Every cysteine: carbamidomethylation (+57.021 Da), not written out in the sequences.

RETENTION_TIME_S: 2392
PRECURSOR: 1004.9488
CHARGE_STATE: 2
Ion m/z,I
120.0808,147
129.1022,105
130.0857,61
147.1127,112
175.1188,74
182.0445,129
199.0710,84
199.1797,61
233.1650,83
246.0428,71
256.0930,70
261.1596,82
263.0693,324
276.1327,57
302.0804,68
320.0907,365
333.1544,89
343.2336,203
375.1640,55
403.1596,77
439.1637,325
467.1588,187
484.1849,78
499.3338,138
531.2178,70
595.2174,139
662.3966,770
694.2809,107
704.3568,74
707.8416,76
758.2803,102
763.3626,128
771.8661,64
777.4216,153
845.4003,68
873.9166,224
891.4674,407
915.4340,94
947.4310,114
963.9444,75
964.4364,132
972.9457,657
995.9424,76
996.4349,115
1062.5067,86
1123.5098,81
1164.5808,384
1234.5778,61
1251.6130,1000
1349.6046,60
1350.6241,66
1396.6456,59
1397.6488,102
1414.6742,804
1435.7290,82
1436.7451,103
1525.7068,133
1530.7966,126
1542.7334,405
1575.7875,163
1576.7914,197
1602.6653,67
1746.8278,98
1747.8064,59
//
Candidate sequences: {"DM(+15.99)GFQYSCINDYRPVK": 0.99}
Modified residues: oxidation on M2 | Chemical formula: C87H129N23O28S2 | Calculated mass: 2007.8819 Da | Bonds covered: 13 of 15 | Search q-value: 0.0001 | From protein: ADP-ribosyl cyclase/cyclic ADP-ribose hydrolase 2 (BST1, Q10588) | Protein positions: 252-267 | Observed mass: 2007.883 Da | Residues whose order the peaks leave open: C8-I9, P14-V15
Assignments: [(120.0808, "F immonium"), (129.1022, "y1-H2O"), (130.0857, "y1-NH3"), (147.1127, "y1"), (199.0710, "b2-CH4SO"), (256.0930, "b3-CH4SO"), (263.0693, "b2"), (276.1327, "internal FQ"), (302.0804, "b3-H2O"), (320.0907, "b3"), (333.1544, "internal GFQ"), (343.2336, "y3"), (403.1596, "b4-CH4SO"), (439.1637, "a4"), (467.1588, "b4"), (499.3338, "y4"), (531.2178, "b5-CH4SO"), (595.2174, "b5"), (662.3966, "y5"), (694.2809, "b6-CH4SO"), (707.8416, "y11²⁺"), (758.2803, "b6"), (763.3626, "y12-NH3²⁺"), (771.8661, "y12²⁺"), (777.4216, "y6"), (845.4003, "y13²⁺"), (873.9166, "y14²⁺"), (891.4674, "y7"), (915.4340, "y15-CH4SO²⁺"), (947.4310, "y15²⁺"), (972.9457, "p-CH4SO²⁺"), (995.9424, "p-H2O²⁺"), (996.4349, "p-NH3²⁺"), (1164.5808, "y9"), (1234.5778, "y10-NH3"), (1251.6130, "y10"), (1397.6488, "y11-NH3"), (1414.6742, "y11"), (1525.7068, "y12-NH3"), (1542.7334, "y12"), (1602.6653, "b13-CH4SO"), (1746.8278, "y14")]

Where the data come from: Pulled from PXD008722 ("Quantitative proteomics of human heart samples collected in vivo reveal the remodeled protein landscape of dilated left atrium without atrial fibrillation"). The sample was obtained from Homo sapiens. enzyme=trypsin. These are HCD spectra acquired on Q Exactive.